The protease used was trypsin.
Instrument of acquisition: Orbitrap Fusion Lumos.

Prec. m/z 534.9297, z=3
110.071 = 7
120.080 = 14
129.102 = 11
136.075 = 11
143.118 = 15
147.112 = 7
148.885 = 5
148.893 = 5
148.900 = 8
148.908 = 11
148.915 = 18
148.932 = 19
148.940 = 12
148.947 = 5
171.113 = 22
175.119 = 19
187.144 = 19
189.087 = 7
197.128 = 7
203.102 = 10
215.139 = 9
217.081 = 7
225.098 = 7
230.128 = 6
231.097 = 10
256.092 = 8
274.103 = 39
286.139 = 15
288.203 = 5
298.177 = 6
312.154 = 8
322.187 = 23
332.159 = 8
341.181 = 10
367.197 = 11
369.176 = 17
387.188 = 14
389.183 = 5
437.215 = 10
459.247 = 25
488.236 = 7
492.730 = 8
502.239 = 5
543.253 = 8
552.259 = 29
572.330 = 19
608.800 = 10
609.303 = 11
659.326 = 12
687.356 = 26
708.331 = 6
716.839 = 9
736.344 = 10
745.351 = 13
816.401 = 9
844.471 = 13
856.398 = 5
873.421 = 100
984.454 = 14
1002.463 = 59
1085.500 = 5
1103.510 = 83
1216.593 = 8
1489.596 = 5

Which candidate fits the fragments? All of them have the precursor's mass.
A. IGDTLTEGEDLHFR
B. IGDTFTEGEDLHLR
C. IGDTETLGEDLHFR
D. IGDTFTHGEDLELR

A = IGDTLTEGEDLHFR. How many b and y ions does each candidate match? 20 for A, 10 for B, 17 for C and 10 for D.

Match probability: 99%
Assignments: y1 +R 175.119, y2 +F 322.187, y3 +H 459.247, y3++ 230.128, y4 +L 572.330, y5 +D 687.356, y6 +E 816.401, y7 +G 873.421, y7++ 437.215, y8 +E 1002.463, y9 +T 1103.510, y9++ 552.259, y10 +L 1216.593, y10++ 608.800, y11++ +T 659.326, y12++ +D 716.839, y13++ +G 745.351, b2 +IG 171.113, b3 +D 286.139, b4 +T 387.188, y7-NH3 856.398, y8-H2O 984.454, y8-H2O++ 492.730, y9-H2O 1085.500, y9-H2O++ 543.253, y12-NH3++ 708.331, y13-H2O++ 736.344, b4-H2O 369.176, a2 143.118, TL-CO internal 187.144, DT-CO internal 189.087, TL-H2O internal 197.128, TE-CO internal 203.102, TL internal 215.139, DT internal 217.081, TE internal 231.097, GDT-H2O internal 256.092, GDT internal 274.103, imm(H) 110.071, imm(F) 120.080, y10++ 13C 609.303